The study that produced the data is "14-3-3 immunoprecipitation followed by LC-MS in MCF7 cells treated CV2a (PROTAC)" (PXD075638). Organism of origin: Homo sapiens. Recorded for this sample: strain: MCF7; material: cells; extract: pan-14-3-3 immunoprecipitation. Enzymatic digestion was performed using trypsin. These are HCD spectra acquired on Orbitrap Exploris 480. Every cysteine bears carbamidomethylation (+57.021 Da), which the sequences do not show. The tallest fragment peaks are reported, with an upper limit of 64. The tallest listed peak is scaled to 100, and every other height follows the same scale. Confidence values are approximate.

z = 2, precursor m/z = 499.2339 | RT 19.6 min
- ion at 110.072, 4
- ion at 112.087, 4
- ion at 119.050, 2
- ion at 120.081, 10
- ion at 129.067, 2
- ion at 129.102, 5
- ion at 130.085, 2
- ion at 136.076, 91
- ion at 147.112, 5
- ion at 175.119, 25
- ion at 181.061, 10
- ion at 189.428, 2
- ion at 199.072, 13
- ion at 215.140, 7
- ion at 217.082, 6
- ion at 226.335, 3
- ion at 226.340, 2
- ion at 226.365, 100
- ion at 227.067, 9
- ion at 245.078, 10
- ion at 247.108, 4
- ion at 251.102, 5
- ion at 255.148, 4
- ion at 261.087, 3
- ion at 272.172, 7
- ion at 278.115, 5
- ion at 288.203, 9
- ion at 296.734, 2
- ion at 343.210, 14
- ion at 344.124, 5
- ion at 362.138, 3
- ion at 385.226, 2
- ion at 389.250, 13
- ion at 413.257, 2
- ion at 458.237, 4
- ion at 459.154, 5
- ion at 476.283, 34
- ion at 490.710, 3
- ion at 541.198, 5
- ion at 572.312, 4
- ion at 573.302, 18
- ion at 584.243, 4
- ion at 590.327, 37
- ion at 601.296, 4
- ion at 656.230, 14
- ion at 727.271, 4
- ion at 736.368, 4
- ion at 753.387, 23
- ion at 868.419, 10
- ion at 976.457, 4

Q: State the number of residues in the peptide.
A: It contains 8 residues.

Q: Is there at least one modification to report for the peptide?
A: Negative.

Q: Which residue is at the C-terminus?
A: Arginine [R].

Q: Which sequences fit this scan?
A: EDYNSTLR
Confidence: near certain, 98%
Competing matches: none

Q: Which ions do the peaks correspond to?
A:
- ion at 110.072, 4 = unassigned
- ion at 112.087, 4 = imm(R-NH3)
- ion at 119.050, 2 = unassigned
- ion at 120.081, 10 = unassigned
- ion at 129.067, 2 = unassigned
- ion at 129.102, 5 = unassigned
- ion at 130.085, 2 = unassigned
- ion at 136.076, 91 = imm(Y)
- ion at 147.112, 5 = unassigned
- ion at 175.119, 25 = y1
- ion at 181.061, 10 = unassigned
- ion at 189.428, 2 = unassigned
- ion at 199.072, 13 = unassigned
- ion at 215.140, 7 = internal TL
- ion at 217.082, 6 = a2
- ion at 226.335, 3 = unassigned
- ion at 226.340, 2 = unassigned
- ion at 226.365, 100 = unassigned
- ion at 227.067, 9 = b2-H2O
- ion at 245.078, 10 = b2
- ion at 247.108, 4 = unassigned
- ion at 251.102, 5 = unassigned
- ion at 255.148, 4 = unassigned
- ion at 261.087, 3 = unassigned
- ion at 272.172, 7 = unassigned
- ion at 278.115, 5 = internal YN
- ion at 288.203, 9 = y2
- ion at 296.734, 2 = unassigned
- ion at 343.210, 14 = unassigned
- ion at 344.124, 5 = unassigned
- ion at 362.138, 3 = unassigned
- ion at 385.226, 2 = unassigned
- ion at 389.250, 13 = y3
- ion at 413.257, 2 = unassigned
- ion at 458.237, 4 = unassigned
- ion at 459.154, 5 = unassigned
- ion at 476.283, 34 = y4
- ion at 490.710, 3 = unassigned
- ion at 541.198, 5 = unassigned
- ion at 572.312, 4 = y5-H2O
- ion at 573.302, 18 = y5-NH3
- ion at 584.243, 4 = unassigned
- ion at 590.327, 37 = y5
- ion at 601.296, 4 = unassigned
- ion at 656.230, 14 = unassigned
- ion at 727.271, 4 = unassigned
- ion at 736.368, 4 = y6-NH3
- ion at 753.387, 23 = y6
- ion at 868.419, 10 = y7
- ion at 976.457, 4 = unassigned

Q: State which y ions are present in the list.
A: y1, y2, y3, y4, y5, y6 and y7.